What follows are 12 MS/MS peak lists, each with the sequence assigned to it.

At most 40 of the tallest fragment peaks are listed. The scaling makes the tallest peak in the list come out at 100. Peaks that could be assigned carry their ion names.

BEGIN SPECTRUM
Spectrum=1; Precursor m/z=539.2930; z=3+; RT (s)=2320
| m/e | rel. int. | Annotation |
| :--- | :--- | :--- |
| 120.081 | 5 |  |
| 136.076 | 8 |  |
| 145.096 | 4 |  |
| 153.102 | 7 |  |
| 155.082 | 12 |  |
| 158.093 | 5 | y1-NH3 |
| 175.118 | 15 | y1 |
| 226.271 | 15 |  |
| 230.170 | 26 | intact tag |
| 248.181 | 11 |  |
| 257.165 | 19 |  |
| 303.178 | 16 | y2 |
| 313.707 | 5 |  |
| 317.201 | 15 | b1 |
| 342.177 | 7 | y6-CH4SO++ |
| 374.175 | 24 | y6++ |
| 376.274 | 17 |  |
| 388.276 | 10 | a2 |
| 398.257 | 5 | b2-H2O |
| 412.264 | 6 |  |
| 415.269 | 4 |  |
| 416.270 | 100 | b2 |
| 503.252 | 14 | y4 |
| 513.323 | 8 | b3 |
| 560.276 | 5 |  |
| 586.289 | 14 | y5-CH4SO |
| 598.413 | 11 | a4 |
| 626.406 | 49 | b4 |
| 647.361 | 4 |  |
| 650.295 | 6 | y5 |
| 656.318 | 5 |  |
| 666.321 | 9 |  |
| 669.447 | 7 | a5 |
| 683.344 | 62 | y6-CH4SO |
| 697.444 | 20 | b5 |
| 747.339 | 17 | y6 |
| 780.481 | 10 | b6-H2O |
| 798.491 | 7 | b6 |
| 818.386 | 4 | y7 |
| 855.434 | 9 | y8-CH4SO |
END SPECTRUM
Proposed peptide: [TMT6plex]-SVPLATAPM[Oxidation]AEQR (0.99)

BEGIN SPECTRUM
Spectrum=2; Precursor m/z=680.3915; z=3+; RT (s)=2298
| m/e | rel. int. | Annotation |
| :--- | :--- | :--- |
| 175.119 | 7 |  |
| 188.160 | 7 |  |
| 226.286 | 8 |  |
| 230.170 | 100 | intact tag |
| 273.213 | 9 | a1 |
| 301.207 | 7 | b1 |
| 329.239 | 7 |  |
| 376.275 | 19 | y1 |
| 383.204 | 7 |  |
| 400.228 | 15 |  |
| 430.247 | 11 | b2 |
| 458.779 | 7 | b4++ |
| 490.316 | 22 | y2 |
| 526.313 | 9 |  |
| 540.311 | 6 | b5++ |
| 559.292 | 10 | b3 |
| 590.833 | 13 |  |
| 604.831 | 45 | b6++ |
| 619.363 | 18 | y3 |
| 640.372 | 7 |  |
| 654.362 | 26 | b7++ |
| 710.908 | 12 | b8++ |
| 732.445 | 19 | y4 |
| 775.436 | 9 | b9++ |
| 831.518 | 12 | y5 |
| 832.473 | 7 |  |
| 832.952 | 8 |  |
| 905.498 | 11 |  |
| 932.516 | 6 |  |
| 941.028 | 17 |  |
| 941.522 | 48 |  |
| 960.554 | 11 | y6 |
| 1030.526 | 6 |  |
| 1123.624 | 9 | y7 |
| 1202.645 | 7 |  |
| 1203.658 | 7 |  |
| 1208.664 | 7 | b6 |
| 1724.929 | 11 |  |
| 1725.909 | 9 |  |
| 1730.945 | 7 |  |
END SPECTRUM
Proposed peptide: [TMT6plex]-AEEK[TMT6plex]YEVLENK[TMT6plex] (0.99)

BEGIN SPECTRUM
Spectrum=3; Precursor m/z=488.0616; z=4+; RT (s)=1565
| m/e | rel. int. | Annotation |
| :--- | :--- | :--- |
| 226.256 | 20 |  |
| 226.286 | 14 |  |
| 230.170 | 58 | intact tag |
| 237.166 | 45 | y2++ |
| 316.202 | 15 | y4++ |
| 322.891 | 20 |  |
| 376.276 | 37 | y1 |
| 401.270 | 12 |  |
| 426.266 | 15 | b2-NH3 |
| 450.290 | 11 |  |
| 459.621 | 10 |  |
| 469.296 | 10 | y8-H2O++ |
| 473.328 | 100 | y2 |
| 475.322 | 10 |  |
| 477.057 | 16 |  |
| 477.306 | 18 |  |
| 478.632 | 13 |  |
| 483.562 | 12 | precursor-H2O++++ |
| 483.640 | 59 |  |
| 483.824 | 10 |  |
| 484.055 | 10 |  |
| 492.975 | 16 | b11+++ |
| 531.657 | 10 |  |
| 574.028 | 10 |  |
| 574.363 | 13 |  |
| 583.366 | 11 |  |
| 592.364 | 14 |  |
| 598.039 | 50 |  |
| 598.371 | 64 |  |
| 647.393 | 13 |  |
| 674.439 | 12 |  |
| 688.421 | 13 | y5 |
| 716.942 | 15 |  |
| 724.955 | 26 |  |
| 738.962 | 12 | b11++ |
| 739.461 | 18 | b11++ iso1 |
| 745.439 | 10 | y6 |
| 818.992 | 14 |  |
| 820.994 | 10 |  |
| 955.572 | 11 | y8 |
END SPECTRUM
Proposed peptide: [TMT6plex]-GRPPK[TMT6plex]PLGGGTPK[TMT6plex] (0.99)

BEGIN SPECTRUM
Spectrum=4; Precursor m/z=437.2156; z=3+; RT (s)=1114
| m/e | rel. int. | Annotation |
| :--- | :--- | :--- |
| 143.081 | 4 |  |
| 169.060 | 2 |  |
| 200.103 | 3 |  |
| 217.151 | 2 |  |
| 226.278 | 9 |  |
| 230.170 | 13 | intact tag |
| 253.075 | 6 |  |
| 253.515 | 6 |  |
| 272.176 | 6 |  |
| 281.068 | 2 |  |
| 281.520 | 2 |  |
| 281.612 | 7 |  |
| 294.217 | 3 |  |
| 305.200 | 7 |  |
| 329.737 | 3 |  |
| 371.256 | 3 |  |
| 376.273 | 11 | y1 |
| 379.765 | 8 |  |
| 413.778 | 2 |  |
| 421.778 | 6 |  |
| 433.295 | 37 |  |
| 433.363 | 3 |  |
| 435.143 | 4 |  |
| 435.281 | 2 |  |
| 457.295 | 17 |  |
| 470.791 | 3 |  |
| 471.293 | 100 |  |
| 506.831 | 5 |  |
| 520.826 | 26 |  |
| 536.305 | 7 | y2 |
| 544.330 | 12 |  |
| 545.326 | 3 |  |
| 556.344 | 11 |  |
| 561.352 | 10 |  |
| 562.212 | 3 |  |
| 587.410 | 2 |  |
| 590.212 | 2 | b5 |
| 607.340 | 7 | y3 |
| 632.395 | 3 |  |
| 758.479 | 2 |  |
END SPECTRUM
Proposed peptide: [Acetyl]-MASEELAC[Carbamidomethyl]K[TMT6plex] (0.90)

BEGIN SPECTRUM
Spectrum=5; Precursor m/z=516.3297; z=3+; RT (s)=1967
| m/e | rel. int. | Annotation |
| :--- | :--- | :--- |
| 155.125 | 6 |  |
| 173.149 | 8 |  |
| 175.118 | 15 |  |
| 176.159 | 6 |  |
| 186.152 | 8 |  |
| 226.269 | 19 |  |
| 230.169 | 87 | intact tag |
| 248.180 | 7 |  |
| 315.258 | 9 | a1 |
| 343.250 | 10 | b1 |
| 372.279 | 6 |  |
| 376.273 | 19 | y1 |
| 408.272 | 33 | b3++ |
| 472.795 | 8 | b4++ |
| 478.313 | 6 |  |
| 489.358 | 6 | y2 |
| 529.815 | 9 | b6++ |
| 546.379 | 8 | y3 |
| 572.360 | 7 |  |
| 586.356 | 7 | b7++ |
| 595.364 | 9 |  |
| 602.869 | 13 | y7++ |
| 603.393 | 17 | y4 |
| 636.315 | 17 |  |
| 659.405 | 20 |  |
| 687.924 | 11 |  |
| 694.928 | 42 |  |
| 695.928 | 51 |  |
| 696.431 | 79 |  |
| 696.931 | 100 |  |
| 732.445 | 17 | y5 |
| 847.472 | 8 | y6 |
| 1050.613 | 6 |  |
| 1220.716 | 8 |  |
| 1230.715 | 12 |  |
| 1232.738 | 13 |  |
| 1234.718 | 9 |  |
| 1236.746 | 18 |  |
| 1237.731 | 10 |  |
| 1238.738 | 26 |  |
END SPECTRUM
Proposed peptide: [TMT6plex]-IK[TMT6plex]DEGGLK[TMT6plex] (0.99)

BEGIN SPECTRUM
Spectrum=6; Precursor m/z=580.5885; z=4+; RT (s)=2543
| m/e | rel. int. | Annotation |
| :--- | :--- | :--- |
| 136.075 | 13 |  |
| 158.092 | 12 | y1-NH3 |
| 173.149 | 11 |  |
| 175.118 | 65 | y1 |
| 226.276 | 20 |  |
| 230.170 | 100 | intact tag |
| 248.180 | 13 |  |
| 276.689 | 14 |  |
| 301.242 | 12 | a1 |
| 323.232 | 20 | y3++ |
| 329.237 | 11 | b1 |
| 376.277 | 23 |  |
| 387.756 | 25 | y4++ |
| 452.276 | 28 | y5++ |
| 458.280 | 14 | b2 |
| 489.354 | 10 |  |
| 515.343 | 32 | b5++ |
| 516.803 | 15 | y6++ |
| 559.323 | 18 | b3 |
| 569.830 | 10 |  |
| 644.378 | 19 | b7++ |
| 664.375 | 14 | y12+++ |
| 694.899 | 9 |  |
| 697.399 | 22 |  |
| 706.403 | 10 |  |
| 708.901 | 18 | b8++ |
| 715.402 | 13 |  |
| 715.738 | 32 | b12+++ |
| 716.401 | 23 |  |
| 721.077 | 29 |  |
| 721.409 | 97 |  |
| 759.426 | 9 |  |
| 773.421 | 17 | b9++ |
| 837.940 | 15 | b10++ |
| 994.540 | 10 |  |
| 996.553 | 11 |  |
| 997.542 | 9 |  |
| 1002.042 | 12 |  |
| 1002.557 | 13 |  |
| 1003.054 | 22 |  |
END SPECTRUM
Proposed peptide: [TMT6plex]-VETLK[TMT6plex]EEEEELK[TMT6plex]R (0.99)

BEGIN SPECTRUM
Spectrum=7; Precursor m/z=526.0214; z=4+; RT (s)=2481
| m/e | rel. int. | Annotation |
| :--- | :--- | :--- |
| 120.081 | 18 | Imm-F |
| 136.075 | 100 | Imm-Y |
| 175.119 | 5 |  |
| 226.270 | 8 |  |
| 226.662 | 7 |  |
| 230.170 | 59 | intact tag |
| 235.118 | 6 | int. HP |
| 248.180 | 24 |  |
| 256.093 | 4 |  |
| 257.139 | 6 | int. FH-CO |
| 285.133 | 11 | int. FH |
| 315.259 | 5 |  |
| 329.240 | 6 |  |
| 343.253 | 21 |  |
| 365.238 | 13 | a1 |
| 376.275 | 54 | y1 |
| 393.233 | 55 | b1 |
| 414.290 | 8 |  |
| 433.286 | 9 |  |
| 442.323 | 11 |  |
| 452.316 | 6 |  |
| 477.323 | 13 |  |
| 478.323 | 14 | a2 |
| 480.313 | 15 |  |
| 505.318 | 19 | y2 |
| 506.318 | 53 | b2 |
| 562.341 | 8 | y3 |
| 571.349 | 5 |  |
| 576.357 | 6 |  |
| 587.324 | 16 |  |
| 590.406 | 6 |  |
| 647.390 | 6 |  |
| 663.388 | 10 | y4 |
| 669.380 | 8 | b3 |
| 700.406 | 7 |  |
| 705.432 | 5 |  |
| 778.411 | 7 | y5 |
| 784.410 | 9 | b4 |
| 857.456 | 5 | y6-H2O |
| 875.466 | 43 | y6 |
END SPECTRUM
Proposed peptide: [TMT6plex]-YIYDSAFHPDTGEK[TMT6plex] (0.99)

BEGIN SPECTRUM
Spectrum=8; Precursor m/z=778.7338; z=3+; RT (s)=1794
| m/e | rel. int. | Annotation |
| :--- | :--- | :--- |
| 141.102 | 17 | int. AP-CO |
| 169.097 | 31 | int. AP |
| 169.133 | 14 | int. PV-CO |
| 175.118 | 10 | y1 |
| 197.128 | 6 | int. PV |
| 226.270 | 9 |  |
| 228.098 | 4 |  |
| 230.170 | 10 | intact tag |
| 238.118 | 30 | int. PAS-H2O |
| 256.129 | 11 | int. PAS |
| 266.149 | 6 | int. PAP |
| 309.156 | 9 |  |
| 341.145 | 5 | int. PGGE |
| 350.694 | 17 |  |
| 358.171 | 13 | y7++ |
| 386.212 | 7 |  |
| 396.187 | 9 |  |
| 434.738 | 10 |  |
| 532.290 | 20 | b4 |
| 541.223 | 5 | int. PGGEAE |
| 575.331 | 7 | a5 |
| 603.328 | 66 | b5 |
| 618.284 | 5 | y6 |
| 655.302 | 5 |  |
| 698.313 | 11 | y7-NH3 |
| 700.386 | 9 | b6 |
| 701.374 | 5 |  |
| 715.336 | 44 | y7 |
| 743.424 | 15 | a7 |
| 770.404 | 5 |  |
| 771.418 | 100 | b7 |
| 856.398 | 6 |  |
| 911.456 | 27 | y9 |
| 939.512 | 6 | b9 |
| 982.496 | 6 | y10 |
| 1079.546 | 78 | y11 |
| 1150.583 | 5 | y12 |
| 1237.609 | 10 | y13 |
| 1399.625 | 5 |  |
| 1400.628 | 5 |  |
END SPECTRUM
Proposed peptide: [TMT6plex]-SSGAAPAPASASAPAPVPGGEAER (0.99)

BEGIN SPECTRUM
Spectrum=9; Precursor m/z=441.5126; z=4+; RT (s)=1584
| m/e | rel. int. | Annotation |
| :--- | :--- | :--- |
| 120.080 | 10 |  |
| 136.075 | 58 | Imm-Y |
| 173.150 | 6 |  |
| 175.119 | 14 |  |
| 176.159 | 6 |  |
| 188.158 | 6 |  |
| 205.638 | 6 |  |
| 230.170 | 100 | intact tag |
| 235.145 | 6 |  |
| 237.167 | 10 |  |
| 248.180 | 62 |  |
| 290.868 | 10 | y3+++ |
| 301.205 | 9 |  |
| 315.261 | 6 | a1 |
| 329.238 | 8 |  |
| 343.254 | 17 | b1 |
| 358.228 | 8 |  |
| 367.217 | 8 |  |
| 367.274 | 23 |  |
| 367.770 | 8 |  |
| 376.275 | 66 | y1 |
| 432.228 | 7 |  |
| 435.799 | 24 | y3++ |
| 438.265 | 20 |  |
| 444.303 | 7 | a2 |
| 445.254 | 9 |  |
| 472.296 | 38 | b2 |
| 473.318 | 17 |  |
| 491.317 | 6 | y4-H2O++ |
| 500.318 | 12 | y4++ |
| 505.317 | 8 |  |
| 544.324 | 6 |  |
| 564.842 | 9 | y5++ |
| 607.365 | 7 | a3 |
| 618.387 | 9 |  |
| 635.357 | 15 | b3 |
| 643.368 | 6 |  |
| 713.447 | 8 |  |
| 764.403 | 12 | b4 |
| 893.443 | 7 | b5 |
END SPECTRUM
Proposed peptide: [TMT6plex]-LEYEEHK[TMT6plex]K[TMT6plex] (0.99)

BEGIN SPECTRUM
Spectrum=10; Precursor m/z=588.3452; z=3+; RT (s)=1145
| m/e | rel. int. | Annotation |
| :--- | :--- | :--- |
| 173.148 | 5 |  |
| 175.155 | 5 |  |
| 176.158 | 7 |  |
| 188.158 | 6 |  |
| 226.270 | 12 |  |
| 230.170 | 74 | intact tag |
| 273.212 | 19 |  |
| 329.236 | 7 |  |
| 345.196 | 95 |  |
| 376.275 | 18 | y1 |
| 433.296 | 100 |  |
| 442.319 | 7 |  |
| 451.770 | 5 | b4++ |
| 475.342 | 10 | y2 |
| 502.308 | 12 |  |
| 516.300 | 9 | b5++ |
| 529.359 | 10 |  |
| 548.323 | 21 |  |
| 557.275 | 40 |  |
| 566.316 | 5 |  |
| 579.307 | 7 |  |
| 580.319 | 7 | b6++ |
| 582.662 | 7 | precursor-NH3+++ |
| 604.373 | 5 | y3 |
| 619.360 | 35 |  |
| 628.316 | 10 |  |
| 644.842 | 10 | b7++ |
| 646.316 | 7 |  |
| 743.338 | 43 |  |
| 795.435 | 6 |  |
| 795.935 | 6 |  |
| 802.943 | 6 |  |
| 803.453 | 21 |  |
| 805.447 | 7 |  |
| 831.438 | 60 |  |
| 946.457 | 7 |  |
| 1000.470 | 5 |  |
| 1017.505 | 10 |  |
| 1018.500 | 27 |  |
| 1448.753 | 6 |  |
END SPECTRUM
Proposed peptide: [TMT6plex]-SK[TMT6plex]NNEQEVK[TMT6plex] (0.90)

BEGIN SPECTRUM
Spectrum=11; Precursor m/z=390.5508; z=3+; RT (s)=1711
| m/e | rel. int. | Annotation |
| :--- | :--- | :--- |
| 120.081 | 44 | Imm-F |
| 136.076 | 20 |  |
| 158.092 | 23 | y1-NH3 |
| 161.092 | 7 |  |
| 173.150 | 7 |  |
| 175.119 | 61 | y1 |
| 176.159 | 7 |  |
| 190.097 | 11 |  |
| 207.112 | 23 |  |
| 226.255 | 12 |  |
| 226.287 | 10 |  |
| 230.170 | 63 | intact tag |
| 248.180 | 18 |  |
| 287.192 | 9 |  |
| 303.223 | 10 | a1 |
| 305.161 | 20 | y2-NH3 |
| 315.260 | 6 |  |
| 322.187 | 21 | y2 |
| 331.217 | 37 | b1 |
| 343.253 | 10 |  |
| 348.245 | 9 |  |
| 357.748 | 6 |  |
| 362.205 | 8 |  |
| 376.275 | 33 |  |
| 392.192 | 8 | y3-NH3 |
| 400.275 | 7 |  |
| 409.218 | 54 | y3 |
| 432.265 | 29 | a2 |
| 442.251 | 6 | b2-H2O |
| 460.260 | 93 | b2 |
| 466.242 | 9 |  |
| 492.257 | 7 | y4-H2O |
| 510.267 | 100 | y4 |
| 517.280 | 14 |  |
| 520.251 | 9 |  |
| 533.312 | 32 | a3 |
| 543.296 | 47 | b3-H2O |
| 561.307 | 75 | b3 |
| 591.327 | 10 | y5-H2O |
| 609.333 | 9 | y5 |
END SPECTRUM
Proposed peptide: [TMT6plex]-TETVTSFR (0.99)

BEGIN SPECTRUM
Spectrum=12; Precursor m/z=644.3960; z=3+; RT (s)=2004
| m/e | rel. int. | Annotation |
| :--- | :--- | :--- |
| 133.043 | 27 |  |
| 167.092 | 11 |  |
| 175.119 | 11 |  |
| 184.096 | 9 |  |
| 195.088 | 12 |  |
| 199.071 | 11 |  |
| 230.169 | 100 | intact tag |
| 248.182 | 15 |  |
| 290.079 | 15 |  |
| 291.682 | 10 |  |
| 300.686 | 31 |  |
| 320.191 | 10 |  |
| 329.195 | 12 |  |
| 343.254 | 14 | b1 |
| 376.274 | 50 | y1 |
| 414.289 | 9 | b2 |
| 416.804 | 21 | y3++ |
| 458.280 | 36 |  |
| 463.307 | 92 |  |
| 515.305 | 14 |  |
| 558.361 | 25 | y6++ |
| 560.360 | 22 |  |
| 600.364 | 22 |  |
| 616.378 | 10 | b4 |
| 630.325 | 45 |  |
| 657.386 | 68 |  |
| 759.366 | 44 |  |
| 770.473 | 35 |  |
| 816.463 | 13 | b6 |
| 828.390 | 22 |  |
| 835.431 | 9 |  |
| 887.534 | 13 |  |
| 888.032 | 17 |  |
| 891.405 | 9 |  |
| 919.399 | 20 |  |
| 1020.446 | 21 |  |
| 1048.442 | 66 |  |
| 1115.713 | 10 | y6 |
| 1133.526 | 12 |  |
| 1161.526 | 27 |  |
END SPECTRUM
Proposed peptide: [TMT6plex]-IATTAEPADK[TMT6plex]VK[TMT6plex] (0.90)

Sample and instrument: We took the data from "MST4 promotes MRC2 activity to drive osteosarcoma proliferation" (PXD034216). Organism of origin: Homo sapiens. Conditions of this sample: strain: SaOS-2; material: osteosarcoma cells; tmt mix: MST4 overexpression and empty vector control, three replicates each. Digestion enzyme: trypsin. Note that the data were acquired on Orbitrap Fusion with HCD fragmentation.